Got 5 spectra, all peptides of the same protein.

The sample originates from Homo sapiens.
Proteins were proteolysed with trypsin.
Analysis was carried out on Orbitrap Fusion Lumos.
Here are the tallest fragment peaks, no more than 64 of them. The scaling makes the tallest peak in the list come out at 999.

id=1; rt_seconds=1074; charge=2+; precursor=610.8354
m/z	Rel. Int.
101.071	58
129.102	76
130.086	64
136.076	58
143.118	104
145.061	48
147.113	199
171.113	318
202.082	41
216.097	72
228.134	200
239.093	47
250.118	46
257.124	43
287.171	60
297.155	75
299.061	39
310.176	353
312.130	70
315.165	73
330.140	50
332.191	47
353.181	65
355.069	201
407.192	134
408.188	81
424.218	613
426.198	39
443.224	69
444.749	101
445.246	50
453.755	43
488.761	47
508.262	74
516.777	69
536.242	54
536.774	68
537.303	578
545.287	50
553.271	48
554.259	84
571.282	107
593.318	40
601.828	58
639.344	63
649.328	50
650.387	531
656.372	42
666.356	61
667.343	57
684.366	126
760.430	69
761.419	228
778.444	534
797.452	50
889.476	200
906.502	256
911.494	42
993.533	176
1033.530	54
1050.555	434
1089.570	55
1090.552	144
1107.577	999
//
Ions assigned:
147.11 → y1
310.18 → y2
424.22 → y3
537.30 → y4
650.39 → y5
778.44 → y6
906.50 → y7
453.76 → y7(2+)
993.53 → y8
1050.56 → y9
1107.58 → y10
171.11 → b2
228.13 → b3
315.17 → b4
443.22 → b5
571.28 → b6
684.37 → b7
797.45 → b8
911.49 → b9
129.10 → y1-H2O
130.09 → y1-NH3
407.19 → y3-NH3
761.42 → y6-NH3
889.48 → y7-NH3
445.25 → y7-NH3(2+)
488.76 → y8-NH3(2+)
1033.53 → y9-NH3
516.78 → y9-H2O(2+)
1089.57 → y10-H2O
1090.55 → y10-NH3
545.29 → y10-H2O(2+)
297.16 → b4-H2O
426.20 → b5-NH3
553.27 → b6-H2O
554.26 → b6-NH3
666.36 → b7-H2O
667.34 → b7-NH3
143.12 → a2
287.17 → a4
656.37 → a7
601.83 → precursor-H2O(2+)
145.06 → int. GS
202.08 → int. GGS
216.10 → int. SQ
257.12 → int. QQ
330.14 → int. GGSQ
101.07 → imm Q
136.08 → imm Y
Candidates:
- LGGSQQLLNYK - 0.99

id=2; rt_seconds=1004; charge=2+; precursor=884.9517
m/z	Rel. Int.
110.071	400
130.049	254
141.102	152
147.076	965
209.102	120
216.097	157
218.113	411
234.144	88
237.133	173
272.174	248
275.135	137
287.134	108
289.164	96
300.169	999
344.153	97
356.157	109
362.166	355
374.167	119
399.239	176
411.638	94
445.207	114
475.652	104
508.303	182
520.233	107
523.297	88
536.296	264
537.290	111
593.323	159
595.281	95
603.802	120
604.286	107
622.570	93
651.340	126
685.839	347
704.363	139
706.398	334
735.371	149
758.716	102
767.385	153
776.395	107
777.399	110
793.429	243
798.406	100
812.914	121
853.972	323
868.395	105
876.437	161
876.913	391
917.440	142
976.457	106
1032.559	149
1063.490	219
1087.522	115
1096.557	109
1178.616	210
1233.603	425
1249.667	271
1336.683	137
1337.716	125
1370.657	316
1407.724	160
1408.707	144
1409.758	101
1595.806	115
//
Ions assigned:
147.08 → y1
218.11 → y2
275.14 → y3
362.17 → y4
520.23 → y6
976.46 → y10
1063.49 → y11
1233.60 → y13
1370.66 → y14
685.84 → y14(2+)
735.37 → y15(2+)
300.17 → b2
399.24 → b3
536.30 → b4
593.32 → b5
706.40 → b6
793.43 → b7
1178.62 → b10
1249.67 → b11
1336.68 → b12
1407.72 → b13
704.36 → b13(2+)
776.40 → b15(2+)
130.05 → y1-NH3
344.15 → y4-H2O
1032.56 → b9-H2O
767.39 → b15-H2O(2+)
272.17 → a2
508.30 → a4
876.44 → precursor-NH3(2+)
216.10 → int. ASG
237.13 → int. VH
287.13 → int. QAS
110.07 → imm H
Candidates:
- LWVHGLSKEQASASGAQ - 0.99

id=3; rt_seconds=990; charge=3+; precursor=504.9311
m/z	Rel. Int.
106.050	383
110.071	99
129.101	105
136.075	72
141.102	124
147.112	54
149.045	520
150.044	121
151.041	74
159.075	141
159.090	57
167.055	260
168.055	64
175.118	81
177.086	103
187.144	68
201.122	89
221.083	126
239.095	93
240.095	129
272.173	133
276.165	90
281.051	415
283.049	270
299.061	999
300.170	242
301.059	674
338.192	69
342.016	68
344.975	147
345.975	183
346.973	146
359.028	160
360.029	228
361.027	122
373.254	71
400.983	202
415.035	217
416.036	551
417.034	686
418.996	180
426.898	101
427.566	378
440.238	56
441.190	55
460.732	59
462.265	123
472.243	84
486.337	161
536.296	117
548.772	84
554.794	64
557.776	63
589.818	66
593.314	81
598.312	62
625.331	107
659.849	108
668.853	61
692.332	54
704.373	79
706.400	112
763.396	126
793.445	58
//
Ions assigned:
106.05 → y1
177.09 → y2
460.73 → y9(2+)
557.78 → y11(2+)
300.17 → b2
536.30 → b4
593.31 → b5
706.40 → b6
793.45 → b7
589.82 → b10(2+)
625.33 → b11(2+)
668.85 → b12(2+)
704.37 → b13(2+)
159.08 → y2-H2O
548.77 → y11-H2O(2+)
598.31 → y12-H2O(2+)
659.85 → b12-H2O(2+)
272.17 → a2
110.07 → imm H
159.09 → imm W
Candidates:
- LWVHGLSKEQASAS - 0.99

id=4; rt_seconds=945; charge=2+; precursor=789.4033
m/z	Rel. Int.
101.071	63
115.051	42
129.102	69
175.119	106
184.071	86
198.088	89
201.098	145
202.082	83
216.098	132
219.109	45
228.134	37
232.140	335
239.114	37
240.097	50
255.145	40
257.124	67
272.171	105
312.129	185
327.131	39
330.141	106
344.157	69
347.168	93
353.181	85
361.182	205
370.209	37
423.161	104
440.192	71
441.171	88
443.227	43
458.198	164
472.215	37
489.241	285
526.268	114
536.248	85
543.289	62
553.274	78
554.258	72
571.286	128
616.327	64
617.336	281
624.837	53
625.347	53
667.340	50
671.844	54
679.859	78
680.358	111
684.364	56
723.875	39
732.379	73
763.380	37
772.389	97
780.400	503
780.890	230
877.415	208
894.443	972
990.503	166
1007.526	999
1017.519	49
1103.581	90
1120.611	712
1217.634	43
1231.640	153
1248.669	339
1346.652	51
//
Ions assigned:
175.12 → y1
232.14 → y2
361.18 → y3
489.24 → y4
617.34 → y5
780.40 → y6
894.44 → y7
1007.53 → y8
1120.61 → y9
1248.67 → y10
624.84 → y10(2+)
732.38 → y12(2+)
115.05 → b2
202.08 → b3
330.14 → b4
458.20 → b5
571.29 → b6
684.36 → b7
1217.63 → b11
344.16 → y3-NH3
472.22 → y4-NH3
763.38 → y6-NH3
877.42 → y7-NH3
990.50 → y8-NH3
1103.58 → y9-NH3
1231.64 → y10-NH3
616.33 → y10-NH3(2+)
679.86 → y11-H2O(2+)
680.36 → y11-NH3(2+)
723.88 → y12-NH3(2+)
184.07 → b3-H2O
312.13 → b4-H2O
440.19 → b5-H2O
441.17 → b5-NH3
553.27 → b6-H2O
554.26 → b6-NH3
667.34 → b7-NH3
543.29 → a6
780.89 → precursor-NH3(2+)
198.09 → int. SQ-H2O
216.10 → int. SQ
228.13 → int. LN
257.12 → int. QQ
370.21 → int. QQL
443.23 → int. KQEG
101.07 → imm Q
Candidates:
- GGSQQLLNYKQEGR - 0.99

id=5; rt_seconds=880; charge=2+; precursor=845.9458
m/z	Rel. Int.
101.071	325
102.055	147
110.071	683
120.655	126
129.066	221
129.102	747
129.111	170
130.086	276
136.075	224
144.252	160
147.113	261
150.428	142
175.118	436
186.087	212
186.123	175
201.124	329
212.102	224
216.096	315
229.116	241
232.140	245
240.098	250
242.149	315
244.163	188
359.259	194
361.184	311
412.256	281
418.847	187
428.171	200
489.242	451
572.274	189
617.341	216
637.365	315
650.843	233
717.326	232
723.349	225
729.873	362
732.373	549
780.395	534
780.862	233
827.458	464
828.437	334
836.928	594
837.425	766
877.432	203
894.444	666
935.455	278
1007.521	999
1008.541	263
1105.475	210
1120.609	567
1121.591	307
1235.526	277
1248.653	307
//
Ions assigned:
175.12 → y1
232.14 → y2
361.18 → y3
489.24 → y4
617.34 → y5
780.40 → y6
894.44 → y7
1007.52 → y8
1120.61 → y9
1248.65 → y10
732.37 → y12(2+)
877.43 → y7-NH3
836.93 → precursor-H2O(2+)
837.43 → precursor-NH3(2+)
216.10 → int. SQ
242.15 → int. QL
101.07 → imm Q
102.06 → imm E
136.08 → imm Y
Candidates:
- LGGSQQLLNYKQEGR - 0.99

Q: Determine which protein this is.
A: Semenogelin-2 (SEMG2, Q02383).

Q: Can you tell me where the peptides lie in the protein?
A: LGGSQQLLNYK (100-110), LGGSQQLLNYKQEGR (100-114), GGSQQLLNYKQEGR (101-114), LWVHGLSKEQASAS (166-179), LWVHGLSKEQASASGAQ (166-182).

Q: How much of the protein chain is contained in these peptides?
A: They account for 32 of the protein's 582 residues (5%).